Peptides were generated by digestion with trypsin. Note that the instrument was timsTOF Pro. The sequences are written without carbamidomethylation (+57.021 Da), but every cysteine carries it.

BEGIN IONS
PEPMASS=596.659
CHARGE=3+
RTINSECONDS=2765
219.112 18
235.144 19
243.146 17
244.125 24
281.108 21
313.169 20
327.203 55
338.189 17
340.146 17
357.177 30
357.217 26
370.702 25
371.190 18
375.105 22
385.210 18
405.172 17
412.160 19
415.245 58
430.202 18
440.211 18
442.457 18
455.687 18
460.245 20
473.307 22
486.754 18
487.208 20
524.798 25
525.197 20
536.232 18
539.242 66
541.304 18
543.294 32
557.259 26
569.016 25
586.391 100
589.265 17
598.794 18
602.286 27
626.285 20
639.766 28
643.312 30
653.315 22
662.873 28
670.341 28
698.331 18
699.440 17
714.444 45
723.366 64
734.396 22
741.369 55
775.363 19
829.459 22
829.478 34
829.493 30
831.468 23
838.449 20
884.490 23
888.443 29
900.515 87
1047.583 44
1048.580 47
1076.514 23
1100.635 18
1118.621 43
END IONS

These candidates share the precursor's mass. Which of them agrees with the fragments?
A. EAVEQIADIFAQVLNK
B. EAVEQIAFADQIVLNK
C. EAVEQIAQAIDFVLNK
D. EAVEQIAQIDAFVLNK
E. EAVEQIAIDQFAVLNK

Option: B; peptide: EAVEQIAFADQIVLNK. b and y ions matched: 6 for A, 12 for B, 6 for C, 6 for D and 6 for E.

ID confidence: 0.99
What each peak is: 473.307: y4 | 586.391: y5 | 714.444: y6 | 829.478: y7 | 415.245: y7++ | 900.515: y8 | 1047.583: y9 | 1118.621: y10 | 557.259: b5 | 670.341: b6 | 741.369: b7 | 888.443: b8 | 243.146: y2-H2O | 244.125: y2-NH3 | 357.217: y3-NH3 | 539.242: b5-H2O | 653.315: b6-NH3 | 723.366: b7-H2O | 219.112: int. AF | 327.203: int. VLN | 357.177: int. VEQ | 371.190: int. EQI | 1048.580: y9 isotope